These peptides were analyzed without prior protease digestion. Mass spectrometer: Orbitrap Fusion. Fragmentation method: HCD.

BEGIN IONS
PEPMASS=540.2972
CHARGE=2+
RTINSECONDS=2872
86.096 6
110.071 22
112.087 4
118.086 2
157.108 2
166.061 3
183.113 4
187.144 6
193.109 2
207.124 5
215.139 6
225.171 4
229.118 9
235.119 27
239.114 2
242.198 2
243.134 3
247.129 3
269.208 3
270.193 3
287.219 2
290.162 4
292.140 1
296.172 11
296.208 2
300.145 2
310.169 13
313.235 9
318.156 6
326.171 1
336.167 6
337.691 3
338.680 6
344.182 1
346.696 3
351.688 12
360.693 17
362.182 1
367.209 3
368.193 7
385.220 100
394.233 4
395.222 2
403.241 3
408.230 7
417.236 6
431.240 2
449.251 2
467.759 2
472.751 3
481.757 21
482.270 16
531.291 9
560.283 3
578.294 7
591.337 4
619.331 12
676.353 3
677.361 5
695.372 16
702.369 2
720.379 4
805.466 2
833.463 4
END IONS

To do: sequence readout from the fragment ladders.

The precursor ion at m/z 540.2972 carries charge 2+, so its neutral mass is 1078.580 Da.

The y series is read from the C-terminus and starts from water plus a proton (19.018):
y1 118.086: +99.068 = V
y2 247.129: +129.043 = E
y 695.372: +448.243 = an unassigned stretch
From the final y ion to the whole peptide (MH+): 384.22 = an unassigned stretch

The b ions, taken from the N-terminus, build up from a proton (1.007):
b2 270.193: +269.186 = a gap, perhaps L/I + R
b3 385.220: +115.027 = D
b4 482.270: +97.050 = P
b5 619.331: +137.061 = H
b6 720.379: +101.048 = T
b7 833.463: +113.084 = L/I
Final b -> MH+ less water: 228.11 = a gap, perhaps D + L/I, or E + V

So far the sequence reads [269.186 Da]DPHTLEV, with masses in place of the unread parts. Any L could be I.

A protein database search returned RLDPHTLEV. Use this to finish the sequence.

269.186 = RL (calculated 269.185)
The whole peptide comes to 1078.577 Da, against 1078.580 measured.

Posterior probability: 99%
Matched peaks: 118.086 (y1), 247.129 (y2), 695.372 (y6), 270.193 (b2), 385.220 (b3), 482.270 (b4), 619.331 (b5), 310.169 (b5++), 720.379 (b6), 360.693 (b6++), 833.463 (b7), 417.236 (b7++), 481.757 (b8++), 229.118 (y2-H2O), 677.361 (y6-H2O), 367.209 (b3-H2O), 368.193 (b3-NH3), 702.369 (b6-H2O), 351.688 (b6-H2O++), 408.230 (b7-H2O++), 472.751 (b8-H2O++), 242.198 (a2), 591.337 (a5), 805.466 (a7), 531.291 (parent-H2O++), 187.144 (internal-TL-CO), 207.124 (internal-PH-CO), 215.139 (internal-TL), 235.119 (internal-PH), 239.114 (internal-HT), 243.134 (internal-LE), 318.156 (internal-PHT-H2O), 326.171 (internal-LDP), 336.167 (internal-PHT), 344.182 (internal-TLE), 449.251 (internal-PHTL), 578.294 (internal-PHTLE), 86.096 (L/I immonium), 110.071 (H immonium), 112.087 (R-NH3 immonium)